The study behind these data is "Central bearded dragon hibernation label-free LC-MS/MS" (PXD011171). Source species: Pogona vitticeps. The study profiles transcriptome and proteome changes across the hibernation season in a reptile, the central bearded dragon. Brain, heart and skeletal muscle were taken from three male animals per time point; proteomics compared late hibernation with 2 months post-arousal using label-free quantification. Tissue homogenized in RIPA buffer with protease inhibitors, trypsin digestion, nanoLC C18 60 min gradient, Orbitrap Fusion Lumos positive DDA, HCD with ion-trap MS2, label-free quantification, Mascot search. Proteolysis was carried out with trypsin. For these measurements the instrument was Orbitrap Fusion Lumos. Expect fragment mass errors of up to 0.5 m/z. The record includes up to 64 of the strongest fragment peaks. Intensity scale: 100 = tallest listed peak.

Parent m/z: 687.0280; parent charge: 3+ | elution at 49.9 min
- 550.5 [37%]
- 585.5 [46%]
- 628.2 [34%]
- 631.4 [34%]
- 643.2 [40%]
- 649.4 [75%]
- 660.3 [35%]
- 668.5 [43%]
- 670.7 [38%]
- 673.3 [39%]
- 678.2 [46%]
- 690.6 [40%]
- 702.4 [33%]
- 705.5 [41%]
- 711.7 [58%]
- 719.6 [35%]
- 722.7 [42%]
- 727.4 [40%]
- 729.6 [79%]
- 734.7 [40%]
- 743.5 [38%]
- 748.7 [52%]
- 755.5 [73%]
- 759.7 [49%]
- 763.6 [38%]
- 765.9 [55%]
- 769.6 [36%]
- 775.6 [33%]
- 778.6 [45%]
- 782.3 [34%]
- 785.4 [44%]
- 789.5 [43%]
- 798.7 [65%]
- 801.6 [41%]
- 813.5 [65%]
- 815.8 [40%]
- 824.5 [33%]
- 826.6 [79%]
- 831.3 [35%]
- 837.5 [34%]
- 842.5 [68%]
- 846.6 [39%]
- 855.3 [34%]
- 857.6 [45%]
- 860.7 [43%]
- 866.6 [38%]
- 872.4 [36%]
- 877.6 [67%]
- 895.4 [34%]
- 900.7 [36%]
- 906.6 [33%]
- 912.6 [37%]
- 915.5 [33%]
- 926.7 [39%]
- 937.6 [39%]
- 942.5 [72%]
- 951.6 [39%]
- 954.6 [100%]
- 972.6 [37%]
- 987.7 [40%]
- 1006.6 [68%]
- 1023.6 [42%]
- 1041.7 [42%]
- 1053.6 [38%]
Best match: RLQQTQAQVEEVVDIM(+15.99)R
Assignment confidence: 0.98
Modified residues: oxidation on M16; Calculated monoisotopic mass: 2058.0528 Da; Error: +4.6 ppm; Share of listed intensity explained: 16%; Backbone bonds with an ion: 5 of 16; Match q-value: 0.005; Protein: Vesicle-associated membrane protein 1 isoform X1 (VAMP1, A0A6J0UGL5); Residues: 35-51; Protein's organism: Pogona vitticeps; Precursor neutral mass: 2058.062 Da; Residues the ladder does not order: R1-A7, E11-V12, V13-R17
Fragment assignments: 649.4 (y5); 877.6 (y7); 1006.6 (y8); 826.6 (b7); 954.6 (b8); 755.5 (b6 or b13 2+)